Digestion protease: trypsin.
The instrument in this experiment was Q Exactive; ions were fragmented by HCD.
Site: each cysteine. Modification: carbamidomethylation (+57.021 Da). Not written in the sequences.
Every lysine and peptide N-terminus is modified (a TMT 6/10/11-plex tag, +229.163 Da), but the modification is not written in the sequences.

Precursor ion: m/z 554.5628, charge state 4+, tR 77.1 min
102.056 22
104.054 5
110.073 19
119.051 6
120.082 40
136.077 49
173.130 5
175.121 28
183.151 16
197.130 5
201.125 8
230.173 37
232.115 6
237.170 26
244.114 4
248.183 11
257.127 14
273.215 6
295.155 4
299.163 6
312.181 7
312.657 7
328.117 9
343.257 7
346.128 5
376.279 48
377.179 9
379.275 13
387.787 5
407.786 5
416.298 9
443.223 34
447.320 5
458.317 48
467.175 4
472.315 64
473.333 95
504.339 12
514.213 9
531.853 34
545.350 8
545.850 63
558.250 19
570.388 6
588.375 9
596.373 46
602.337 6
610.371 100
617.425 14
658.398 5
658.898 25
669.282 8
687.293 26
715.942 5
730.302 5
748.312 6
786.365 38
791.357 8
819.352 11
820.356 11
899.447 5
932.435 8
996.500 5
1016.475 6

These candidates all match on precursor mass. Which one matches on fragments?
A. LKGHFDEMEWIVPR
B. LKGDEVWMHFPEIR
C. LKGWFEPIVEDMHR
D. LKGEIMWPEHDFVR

C.

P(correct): 0.99
Fragment assignments: b6^2+ at 610.371; b4^2+ at 472.315; b5^2+ at 545.850; Imm-F at 120.082; y6 at 786.365; intact tag at 230.173; y3 at 443.223; y1 at 175.121; y5 at 687.293; b7^2+ at 658.898; Imm-E at 102.056; y4 at 558.250; Imm-H at 110.073; b3^2+ at 379.275; y5-18 at 669.282; y2 at 312.181; b1 at 343.257; y7 at 899.447; Imm-M at 104.054; y8 at 996.500; y2-17 at 295.155